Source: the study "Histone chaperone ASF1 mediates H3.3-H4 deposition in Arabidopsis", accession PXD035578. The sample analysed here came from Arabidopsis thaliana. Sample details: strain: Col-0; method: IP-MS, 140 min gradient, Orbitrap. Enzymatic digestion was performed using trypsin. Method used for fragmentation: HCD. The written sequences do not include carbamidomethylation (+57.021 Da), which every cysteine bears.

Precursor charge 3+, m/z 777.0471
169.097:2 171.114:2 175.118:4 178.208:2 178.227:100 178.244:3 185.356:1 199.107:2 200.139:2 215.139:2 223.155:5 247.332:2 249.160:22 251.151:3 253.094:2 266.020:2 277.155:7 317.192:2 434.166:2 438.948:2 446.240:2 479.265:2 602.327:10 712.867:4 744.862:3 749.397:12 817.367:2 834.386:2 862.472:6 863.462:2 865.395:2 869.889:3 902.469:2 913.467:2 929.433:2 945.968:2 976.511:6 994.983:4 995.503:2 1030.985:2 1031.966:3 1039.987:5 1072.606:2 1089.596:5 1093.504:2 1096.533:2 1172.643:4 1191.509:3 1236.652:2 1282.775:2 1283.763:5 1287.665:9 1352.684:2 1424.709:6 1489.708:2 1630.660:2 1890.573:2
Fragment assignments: [(175.118, "y1+ +R"), (317.192, "y3+ +AA"), (446.240, "y4+ +E"), (602.327, "y6+ +GV"), (749.397, "y7+ +F"), (862.472, "y8+ +I"), (976.511, "y9+ +N"), (1089.596, "y10+ +L"), (1236.652, "y11+ +M[Oxidation]"), (744.862, "y13++ +HD"), (277.155, "b2+ +YL"), (1093.504, "b9+"), (1172.643, "y11-CH4SO+"), (1287.665, "y12-CH4SO+"), (712.867, "y13-CH4SO++"), (249.160, "a2+")]
Top hit: YLYSNSIHDM[Oxidation]LNIFGVEAAR
Confidence in the match: high, 99%
Mods: oxidation on M10
Elemental formula: C104H157N27O32S
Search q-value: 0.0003